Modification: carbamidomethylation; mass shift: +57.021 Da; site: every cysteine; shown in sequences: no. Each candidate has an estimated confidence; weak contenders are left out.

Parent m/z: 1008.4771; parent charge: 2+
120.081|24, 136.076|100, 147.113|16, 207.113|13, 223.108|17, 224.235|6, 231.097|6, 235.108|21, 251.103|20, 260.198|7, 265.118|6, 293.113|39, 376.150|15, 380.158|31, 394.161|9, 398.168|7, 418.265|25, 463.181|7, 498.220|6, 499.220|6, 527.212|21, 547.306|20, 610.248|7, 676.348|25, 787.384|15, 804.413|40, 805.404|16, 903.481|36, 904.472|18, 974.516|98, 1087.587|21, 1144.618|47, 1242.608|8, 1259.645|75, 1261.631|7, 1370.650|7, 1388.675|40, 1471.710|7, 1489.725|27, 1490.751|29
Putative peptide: FSYETEN[+0.9840]GIAVQEEGTIK
Assignment confidence: high, 99%
PTMs: deamidation on N7
Explained intensity: 90%
Bond coverage: 15 of 17
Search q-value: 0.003
Protein's organism: Periplaneta americana
Precursor neutral mass: 2014.940 Da
Residues the ladder does not order: F1-S2, G15-T16
Assignments: 120.081 Imm-F, 136.076 Imm-Y, 147.113 y1, 207.113 a2, 223.108 int. SY-CO, 231.097 int. ET, 235.108 b2, 251.103 int. SY, 260.198 y2, 265.118 int. YE-CO, 293.113 int. YE, 376.150 int. YET-H2O, 380.158 b3-H2O, 394.161 int. YET, 398.168 b3, 418.265 y4, 499.220 a4, 527.212 b4, 547.306 y5, 610.248 b5-H2O, 676.348 y6, 787.384 y7-NH3, 804.413 y7, 903.481 y8, 974.516 y9, 1087.587 y10, 1144.618 y11, 1242.608 y12-NH3, 1259.645 y12, 1388.675 y13, 1471.710 y14-H2O, 1489.725 y14

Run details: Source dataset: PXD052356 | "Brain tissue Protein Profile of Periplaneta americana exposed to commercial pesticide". The sample was taken from Periplaneta americana. Conditions of this sample: material: brain tissue; treatment: commercial pesticide (Laxman Rekha). Enzyme used for proteolysis: trypsin. Recorded with HCD fragmentation (instrument: Q Exactive).